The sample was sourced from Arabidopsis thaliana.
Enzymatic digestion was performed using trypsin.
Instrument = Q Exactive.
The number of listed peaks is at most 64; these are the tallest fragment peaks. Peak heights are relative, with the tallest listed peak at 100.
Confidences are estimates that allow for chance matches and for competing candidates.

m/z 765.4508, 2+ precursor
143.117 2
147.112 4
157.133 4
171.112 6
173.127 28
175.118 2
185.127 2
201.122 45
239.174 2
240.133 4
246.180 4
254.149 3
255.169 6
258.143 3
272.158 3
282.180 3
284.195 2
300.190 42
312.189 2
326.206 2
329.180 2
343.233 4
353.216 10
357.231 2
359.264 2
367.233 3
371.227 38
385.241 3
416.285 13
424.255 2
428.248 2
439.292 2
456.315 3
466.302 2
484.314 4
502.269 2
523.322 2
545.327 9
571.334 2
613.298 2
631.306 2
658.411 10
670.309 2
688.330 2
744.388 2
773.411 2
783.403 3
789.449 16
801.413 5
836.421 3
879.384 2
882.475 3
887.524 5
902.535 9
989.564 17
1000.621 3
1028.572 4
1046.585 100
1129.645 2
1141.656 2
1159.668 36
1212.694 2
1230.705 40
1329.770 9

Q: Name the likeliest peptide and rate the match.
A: SLVAIGSLMLEGLVK
Reliability: very strong, 99%
Competing matches: n/a

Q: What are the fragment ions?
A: 1046.585 is y10 | 201.122 is b2 | 300.190 is b3 | 1230.705 is y12 | 371.227 is b4 | 1159.668 is y11 | 173.127 is a2 | 989.564 is y9 | 789.449 is y7 | 416.285 is y4 | 658.411 is y6 | 353.216 is b4-H2O | 902.535 is y8 | 1329.770 is y13 | 545.327 is y5 | 171.112 is int VA | 246.180 is y2 | 1028.572 is y10-H2O | 343.233 is a4 | 147.112 is y1 | 240.133 is int IGS-H2O | 484.314 is b5 | 157.133 is int AI-CO | 258.143 is int IGS | 282.180 is b3-H2O | 456.315 is a5 | 185.127 is int AI | 466.302 is b5-H2O | 284.195 is int LVA | 143.117 is int VA-CO | 359.264 is y3 | 329.180 is int AIGS | 1141.656 is y11-H2O | 1212.694 is y12-H2O | 571.334 is y11-H2O^2+ | 523.322 is b6-H2O

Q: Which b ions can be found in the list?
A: b2, b3, b4 and b5.

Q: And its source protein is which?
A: (thale cress) hypothetical protein (AT9943_LOCUS11431, A0A7G2EML3), residues 738 to 752 (other genes whose proteins hold it: 2).